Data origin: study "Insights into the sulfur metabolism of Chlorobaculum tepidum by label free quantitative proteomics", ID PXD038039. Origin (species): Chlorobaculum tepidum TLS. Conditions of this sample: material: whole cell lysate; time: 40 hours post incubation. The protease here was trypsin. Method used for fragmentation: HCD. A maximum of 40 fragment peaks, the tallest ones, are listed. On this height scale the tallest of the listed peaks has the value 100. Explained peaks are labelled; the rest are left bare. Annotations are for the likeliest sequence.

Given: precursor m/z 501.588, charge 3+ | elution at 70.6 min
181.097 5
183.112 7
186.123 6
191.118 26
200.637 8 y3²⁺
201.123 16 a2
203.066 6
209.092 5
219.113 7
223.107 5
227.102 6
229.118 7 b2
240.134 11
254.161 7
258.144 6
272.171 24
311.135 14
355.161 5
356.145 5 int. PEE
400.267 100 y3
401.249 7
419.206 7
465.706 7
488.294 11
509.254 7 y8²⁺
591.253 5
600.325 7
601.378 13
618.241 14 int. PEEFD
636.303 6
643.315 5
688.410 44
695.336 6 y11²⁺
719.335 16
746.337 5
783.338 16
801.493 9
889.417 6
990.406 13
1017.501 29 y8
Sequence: LDEKPEEFDPRK [0.65] or something else [0.35]